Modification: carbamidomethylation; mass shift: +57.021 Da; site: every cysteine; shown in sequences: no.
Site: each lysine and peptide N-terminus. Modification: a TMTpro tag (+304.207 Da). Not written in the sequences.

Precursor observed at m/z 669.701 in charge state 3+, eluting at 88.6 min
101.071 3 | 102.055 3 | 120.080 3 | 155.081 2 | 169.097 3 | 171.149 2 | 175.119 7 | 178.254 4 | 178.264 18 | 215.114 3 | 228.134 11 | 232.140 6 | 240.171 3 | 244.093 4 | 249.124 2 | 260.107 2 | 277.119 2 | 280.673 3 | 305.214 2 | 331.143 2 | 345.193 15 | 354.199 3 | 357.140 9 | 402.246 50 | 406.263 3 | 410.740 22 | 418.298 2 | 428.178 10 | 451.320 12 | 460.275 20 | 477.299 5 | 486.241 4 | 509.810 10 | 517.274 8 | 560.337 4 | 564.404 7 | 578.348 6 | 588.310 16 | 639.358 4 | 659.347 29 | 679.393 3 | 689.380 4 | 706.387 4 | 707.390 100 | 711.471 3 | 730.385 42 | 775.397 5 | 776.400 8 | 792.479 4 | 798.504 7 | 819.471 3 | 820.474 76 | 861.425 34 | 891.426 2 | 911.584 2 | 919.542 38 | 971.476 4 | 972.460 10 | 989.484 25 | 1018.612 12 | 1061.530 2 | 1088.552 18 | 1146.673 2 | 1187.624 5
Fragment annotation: 175.119: y1 +R, 232.140: y2 +G, 402.246: y4 +GI, 517.274: y5 +N(deam), 588.310: y6 +A, 659.347: y7 +A, 730.385: y8 +A, 861.425: y9 +M, 989.484: y10 +Q, 1088.552: y11 +V, 1187.624: y12 +V, 406.263: b1 +T, 477.299: b2 +A, 578.348: b3 +T, 707.390: b4 +E, 820.474: b5 +I, 919.542: b6 +V, 1018.612: b7 +V, 1146.673: b8 +Q, 215.114: y2-17, 972.460: y10-17, 560.337: b3-18, 689.380: b4-18, 679.393: a4, 792.479: a5, 228.134: VQ internal, 244.093: AN(deam)G internal, 260.107: QM internal, 331.143: QMA internal, 101.071: Q immonium, 102.055: E immonium, 305.214: cleaved tag
Best hit: TATEIVVQMAAAN(deam)GIGR
Posterior probability: 99%
Modified residues: deamidation on N13
Matched intensity: 73%
Neutral mass: 2006.081 Da
Order taken from the database: G14-I15

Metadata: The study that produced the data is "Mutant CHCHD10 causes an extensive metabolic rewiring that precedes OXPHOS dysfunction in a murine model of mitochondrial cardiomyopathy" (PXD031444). The sample is from Mus musculus. Sample conditions: material: heart. Digestion: trypsin. Instrument: Orbitrap Fusion Lumos (fragmentation by HCD).